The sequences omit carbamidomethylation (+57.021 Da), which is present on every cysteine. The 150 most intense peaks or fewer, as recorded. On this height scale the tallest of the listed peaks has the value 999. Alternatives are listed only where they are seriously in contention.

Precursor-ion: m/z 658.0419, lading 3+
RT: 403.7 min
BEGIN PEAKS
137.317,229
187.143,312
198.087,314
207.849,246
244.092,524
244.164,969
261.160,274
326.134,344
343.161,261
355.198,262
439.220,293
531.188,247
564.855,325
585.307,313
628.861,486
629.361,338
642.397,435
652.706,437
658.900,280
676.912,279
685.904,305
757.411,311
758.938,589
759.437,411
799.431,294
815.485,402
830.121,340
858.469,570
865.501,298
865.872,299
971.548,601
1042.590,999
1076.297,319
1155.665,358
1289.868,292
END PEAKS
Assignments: 244.164 is y2+ +PK; 642.397 is y5+ +IRE; 757.411 is y6+ +D; 858.469 is y7+ +T; 971.548 is y8+ +L; 1042.590 is y9+ +A; 1155.665 is y10+ +I; 628.861 is y11++ +T; 758.938 is y13++ +FL; 815.485 is y14++ +L; 244.092 is b2+ +QD; 343.161 is b3+ +V; 355.198 is y3-H2O+; 326.134 is b3-NH3+; 439.220 is b4-NH3+; 585.307 is b5-H2O+; 799.431 is b7-H2O+; 261.160 is int(LF); 629.361 is y11++ isotope; 759.437 is y13++ isotope
Top candidate: QDVLFLTIALTDIREPK
Match confidence: 99%
Mods: none
Monoisotopic mass: 1971.1041 Da
Backbone bonds with an ion: 11 of 16
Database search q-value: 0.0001
Source protein: CS domain-containing protein (TRIADDRAFT_63793, B3RT98)
Residues: 106-122
Observed mass: 1971.104 Da

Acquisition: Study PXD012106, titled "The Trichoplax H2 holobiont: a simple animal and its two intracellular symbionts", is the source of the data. Sample species: Trichoplax sp. H2. Conditions of this sample: material: whole animals. The digesting enzyme was trypsin. Instrument used: Q Exactive. Fragmentation used: HCD.